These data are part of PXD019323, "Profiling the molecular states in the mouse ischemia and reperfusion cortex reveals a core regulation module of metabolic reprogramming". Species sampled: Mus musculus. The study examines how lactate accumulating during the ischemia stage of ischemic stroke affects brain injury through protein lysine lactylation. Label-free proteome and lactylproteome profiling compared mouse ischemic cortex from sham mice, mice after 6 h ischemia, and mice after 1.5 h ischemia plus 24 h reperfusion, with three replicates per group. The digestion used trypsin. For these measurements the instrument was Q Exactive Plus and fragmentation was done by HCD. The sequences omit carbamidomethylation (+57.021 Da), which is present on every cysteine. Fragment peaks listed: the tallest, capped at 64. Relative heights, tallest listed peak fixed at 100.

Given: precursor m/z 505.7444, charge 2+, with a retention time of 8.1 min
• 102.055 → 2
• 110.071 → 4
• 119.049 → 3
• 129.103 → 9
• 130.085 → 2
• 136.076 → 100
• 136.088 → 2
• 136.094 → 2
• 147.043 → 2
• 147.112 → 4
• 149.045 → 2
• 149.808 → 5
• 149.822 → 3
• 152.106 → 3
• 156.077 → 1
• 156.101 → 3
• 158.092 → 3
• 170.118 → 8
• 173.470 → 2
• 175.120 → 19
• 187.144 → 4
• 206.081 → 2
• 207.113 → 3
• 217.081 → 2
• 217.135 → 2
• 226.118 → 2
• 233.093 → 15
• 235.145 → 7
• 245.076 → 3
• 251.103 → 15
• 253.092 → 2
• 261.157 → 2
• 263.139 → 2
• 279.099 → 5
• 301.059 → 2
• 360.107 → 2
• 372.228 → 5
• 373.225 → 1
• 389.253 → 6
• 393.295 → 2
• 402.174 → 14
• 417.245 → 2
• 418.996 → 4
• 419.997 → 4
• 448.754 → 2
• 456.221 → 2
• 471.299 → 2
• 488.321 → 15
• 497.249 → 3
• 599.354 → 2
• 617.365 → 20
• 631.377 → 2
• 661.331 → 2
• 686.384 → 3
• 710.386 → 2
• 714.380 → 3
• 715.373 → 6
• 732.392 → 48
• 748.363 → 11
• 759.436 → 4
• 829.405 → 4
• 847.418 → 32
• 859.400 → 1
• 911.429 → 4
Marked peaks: 175.12 y1 +R, 389.25 y2 +K[+86.0368], 488.32 y3 +V, 617.37 y4 +E, 732.39 y5 +D, 847.42 y6 +D, 279.10 b2 +YD, 158.09 y1-17, 372.23 y2-17, 471.30 y3-17, 599.35 y4-18, 714.38 y5-18, 829.41 y6-18, 251.10 a2, 217.08 DE-28 internal, 245.08 DE internal, 360.11 DDE internal, 102.06 immonium E, 136.08 immonium Y
Putative IDs:
1. YDDEVK[+86.0368]R | fairly high
Chemical formula: C43H67N11O17 | Share of listed intensity explained: 63% | Bonds covered: 6 of 6 | Protein's organism: Mus musculus